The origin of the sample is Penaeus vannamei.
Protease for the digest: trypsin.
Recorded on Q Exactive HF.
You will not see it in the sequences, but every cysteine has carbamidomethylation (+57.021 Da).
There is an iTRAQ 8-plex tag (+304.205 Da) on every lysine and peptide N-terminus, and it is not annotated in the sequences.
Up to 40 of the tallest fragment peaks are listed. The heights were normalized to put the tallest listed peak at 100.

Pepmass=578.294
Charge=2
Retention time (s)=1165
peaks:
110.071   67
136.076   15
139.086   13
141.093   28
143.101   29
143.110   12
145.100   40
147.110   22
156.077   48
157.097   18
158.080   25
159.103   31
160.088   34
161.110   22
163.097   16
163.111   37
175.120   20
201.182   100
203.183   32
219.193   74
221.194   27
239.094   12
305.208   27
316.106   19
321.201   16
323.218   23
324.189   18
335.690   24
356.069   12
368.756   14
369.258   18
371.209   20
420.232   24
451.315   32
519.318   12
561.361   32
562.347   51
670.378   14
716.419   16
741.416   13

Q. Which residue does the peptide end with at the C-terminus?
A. Histidine (H).

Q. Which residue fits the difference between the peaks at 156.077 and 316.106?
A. The gap amounts to 160.029; the matching residue is cysteine (C) with carbamidomethylation at residue mass 160.031.

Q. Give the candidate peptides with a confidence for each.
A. DLHAVCH
Estimated probability: 0.98

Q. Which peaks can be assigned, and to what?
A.
y1 156.077
y2 316.106
b1 420.232
b3 670.378
b4 741.416
b4^2 371.209
Imm-H 110.071
tag ion 305.208